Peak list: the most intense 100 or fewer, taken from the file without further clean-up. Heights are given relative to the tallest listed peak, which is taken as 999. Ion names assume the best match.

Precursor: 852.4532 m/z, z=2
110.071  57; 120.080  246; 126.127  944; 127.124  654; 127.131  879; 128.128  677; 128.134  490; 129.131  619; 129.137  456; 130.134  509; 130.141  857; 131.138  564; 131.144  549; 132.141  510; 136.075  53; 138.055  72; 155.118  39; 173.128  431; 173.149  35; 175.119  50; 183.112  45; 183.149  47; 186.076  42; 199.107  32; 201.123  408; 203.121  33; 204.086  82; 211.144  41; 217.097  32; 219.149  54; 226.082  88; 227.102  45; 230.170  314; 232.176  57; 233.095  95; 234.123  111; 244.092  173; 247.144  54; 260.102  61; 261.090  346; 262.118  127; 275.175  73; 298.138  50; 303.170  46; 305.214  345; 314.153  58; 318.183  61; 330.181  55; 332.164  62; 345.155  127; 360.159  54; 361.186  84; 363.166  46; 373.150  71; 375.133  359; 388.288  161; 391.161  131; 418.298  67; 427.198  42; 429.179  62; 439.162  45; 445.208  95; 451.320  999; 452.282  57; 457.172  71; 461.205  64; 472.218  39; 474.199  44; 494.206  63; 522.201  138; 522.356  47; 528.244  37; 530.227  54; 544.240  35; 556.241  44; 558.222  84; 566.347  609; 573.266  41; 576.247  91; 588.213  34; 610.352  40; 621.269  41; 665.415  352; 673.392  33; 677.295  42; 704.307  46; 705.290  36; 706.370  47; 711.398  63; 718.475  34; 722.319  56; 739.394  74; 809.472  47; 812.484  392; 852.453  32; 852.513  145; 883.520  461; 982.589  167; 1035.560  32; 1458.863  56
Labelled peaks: {"120.080": "F immonium", "126.127": "tag reporter", "127.124": "tag reporter", "127.131": "tag reporter", "128.128": "tag reporter", "128.134": "tag reporter", "129.131": "tag reporter", "129.137": "tag reporter", "130.134": "tag reporter", "130.141": "tag reporter", "131.138": "tag reporter", "131.144": "tag reporter", "132.141": "tag reporter", "173.128": "a2", "183.112": "b2-18", "201.123": "b2", "219.149": "int. FV-28", "226.082": "int. EN-18", "233.095": "int. ME-28", "234.123": "int. NF-28", "244.092": "int. EN", "247.144": "int. FV", "261.090": "int. ME", "262.118": "int. NF", "305.214": "cleaved tag", "314.153": "b3-18", "318.183": "int. FVA", "332.164": "b3", "360.159": "int. VME", "361.186": "int. NFV", "373.150": "int. ENF-18", "375.133": "int. MEN", "391.161": "int. ENF", "451.320": "y1", "461.205": "b4", "474.199": "int. VMEN", "522.201": "int. MENF", "558.222": "b5-17", "566.347": "y2", "665.415": "y3", "704.307": "b6-18", "705.290": "b6-17", "722.319": "b6", "812.484": "y4", "852.453": "p^2+", "883.520": "y5", "982.589": "y6"}
Ranking:
#1 TVMENFVAFVDK(tmtpro), probability 0.99
Modified residues: a TMTpro tag on K12
Calculated monoisotopic mass: 1702.8925 Da
Cleavages seen: 9 of 11
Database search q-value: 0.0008
From protein: Albumin (ALB, P02769)
Protein positions: 569-580
Organism: Bos taurus
Precursor neutral mass: 1702.892 Da

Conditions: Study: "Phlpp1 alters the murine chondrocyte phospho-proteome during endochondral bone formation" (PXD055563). Sample: Mus musculus. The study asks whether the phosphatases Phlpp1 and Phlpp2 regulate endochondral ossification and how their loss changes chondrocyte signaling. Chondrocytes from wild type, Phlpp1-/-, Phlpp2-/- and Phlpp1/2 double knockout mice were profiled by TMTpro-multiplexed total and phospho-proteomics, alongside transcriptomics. Conditions of this sample: material: chondrocytes; extract: total protein (unenriched); fraction: 04. Cleavage enzyme: trypsin. The instrument used was Orbitrap Fusion Lumos.